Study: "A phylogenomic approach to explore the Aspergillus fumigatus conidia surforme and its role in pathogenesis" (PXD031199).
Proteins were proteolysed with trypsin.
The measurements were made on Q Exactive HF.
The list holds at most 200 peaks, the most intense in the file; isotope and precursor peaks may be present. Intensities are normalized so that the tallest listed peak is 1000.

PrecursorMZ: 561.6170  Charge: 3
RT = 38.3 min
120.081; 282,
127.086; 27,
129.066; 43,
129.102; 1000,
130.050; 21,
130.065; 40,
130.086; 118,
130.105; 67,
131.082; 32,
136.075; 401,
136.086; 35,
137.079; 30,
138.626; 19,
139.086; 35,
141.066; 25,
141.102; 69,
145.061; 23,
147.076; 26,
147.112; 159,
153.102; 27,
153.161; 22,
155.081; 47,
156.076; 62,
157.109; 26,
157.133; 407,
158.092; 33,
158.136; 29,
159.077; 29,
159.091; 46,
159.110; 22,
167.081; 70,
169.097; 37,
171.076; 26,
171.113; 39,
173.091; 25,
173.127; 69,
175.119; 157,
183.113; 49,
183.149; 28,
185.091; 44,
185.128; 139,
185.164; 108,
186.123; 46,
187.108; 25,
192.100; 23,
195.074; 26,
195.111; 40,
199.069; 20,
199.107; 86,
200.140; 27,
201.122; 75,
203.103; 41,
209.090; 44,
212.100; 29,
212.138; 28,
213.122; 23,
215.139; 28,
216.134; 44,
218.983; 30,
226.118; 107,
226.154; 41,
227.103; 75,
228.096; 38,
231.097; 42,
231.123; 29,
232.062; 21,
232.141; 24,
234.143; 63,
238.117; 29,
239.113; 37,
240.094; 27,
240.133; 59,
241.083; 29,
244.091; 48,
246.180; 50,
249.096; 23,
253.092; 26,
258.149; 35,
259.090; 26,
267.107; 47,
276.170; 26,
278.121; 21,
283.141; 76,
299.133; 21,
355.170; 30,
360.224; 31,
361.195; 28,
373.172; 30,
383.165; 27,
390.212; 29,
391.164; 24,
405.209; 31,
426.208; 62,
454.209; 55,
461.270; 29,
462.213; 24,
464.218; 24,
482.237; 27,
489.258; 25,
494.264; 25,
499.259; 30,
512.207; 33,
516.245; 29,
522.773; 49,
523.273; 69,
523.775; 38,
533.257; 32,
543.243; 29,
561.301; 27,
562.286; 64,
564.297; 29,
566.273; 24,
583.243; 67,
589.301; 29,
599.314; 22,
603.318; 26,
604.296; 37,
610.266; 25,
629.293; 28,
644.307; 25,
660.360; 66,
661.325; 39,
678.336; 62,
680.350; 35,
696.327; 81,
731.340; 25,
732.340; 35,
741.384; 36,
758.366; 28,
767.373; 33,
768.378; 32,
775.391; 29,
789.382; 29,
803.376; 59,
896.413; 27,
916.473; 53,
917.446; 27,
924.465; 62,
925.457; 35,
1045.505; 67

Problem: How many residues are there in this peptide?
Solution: Residues: 16.

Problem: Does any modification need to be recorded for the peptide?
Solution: No modifications to list.

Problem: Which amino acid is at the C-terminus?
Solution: The residue is lysine (K).

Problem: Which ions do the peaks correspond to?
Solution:
| m/z | ion |
|---|---|
| 147.112 | y1 |
| 246.180 | y2 |
| 360.224 | y3 |
| 489.258 | y4 |
| 603.318 | y5 |
| 732.340 | y6 |
| 803.376 | y7 |
| 916.473 | y8 |
| 1045.505 | y9 |
| 185.128 | b2 |
| 767.373 | b8 |
| 129.102 | y1-H2O |
| 130.086 | y1-NH3 |
| 157.133 | a2 |
| 158.136 | a2 isotope |
| 768.378 | b8 isotope |

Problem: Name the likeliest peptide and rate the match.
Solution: ALASSAHELAENENVK - very strong, 99%